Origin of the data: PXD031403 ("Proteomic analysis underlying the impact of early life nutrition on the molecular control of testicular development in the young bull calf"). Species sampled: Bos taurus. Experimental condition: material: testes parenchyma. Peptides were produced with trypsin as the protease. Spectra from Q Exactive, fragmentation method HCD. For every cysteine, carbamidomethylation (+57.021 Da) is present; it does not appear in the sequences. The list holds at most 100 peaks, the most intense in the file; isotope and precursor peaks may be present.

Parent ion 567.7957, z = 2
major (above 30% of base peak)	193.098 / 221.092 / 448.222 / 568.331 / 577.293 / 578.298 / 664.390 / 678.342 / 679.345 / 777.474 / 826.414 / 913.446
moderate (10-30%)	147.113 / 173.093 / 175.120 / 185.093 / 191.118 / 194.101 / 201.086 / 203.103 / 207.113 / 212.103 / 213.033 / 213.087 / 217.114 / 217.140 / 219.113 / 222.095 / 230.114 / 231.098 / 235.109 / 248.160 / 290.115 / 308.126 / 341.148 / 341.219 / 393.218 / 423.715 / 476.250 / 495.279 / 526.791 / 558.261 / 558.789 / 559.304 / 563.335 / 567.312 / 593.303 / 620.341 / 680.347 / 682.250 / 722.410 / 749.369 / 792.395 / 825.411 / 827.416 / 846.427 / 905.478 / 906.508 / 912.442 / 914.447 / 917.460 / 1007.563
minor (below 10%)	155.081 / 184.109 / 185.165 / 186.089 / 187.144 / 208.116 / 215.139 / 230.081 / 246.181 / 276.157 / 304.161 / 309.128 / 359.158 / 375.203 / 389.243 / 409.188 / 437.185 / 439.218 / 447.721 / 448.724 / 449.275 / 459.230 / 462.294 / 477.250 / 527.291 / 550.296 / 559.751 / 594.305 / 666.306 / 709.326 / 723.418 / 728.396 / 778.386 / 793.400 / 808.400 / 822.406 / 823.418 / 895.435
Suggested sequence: QTLGDNIM[+15.9949]VK (0.90)
Error: +1.6 ppm
Cleavages seen: 6 of 9
Protein's organism: Bos taurus
Observed mass: 1133.577 Da
Order taken from the database: Q1-T2, G4-D5, N6-I7
Peaks accounted for:
- y1, 147.113
- b2-18, 212.103
- b2-17, 213.087
- b2, 230.114
- y2, 246.181
- y3, 393.218
- prec-18^2, 558.789
- y5, 620.341
- y7-64, 728.396
- y7, 792.395
- y7 M+1, 793.400
- y8, 905.478
Probable second peptide in the scan: GYSFTTTAER (2+), giving y1 175.120, b2 221.092, y2 304.161, b3 308.126, y4 476.250, y5 577.293, y6 678.342, y7 825.411, y8 912.442